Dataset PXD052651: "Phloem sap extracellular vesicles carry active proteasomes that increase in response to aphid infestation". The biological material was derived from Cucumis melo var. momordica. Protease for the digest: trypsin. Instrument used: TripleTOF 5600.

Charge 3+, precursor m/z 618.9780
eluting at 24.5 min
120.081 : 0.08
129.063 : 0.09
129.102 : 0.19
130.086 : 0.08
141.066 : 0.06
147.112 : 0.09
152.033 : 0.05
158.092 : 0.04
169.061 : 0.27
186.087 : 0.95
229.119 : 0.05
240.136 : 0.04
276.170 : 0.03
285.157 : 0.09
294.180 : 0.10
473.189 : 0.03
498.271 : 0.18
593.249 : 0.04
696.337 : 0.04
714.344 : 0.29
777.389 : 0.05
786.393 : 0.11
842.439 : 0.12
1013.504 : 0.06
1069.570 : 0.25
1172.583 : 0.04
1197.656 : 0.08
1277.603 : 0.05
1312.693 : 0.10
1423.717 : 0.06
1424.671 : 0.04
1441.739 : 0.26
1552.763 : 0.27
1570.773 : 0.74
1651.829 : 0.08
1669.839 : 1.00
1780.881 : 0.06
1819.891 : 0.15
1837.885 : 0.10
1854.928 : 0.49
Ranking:
  GQVEEDKGGIKTDGFFK [near certain]
Modified residues: none; Molecular formula: C82H127N21O28; Calculated mass: 1853.9159 Da; Explained intensity: 89%; Observed mass: 1853.912 Da; Stretches of unproven order: G1-Q2, G8-I10, T12-D13, G14-F15
Fragment assignments: 1669.839 -> y15, 186.087 -> b2, 1570.773 -> y14, 1854.928 -> p, 714.344 -> y6, 169.061 -> b2-NH3, 1552.763 -> y14-H2O, 1441.739 -> y13, 1069.570 -> y10, 129.102 -> y1-H2O, 498.271 -> y4, 842.439 -> y7, 294.180 -> y2, 1312.693 -> y12, 285.157 -> b3, 147.112 -> y1, 1651.829 -> y15-H2O, 1197.656 -> y11, 130.086 -> y1-NH3, 120.081 -> imm(F), 1780.881 -> y16-NH3, 1013.504 -> b10, 1423.717 -> y13-H2O, 229.119 -> int. VE, 777.389 -> y14-NH3++, 158.092 -> a2, 696.337 -> y6-H2O, 276.170 -> y2-H2O, 473.189 -> int. VEED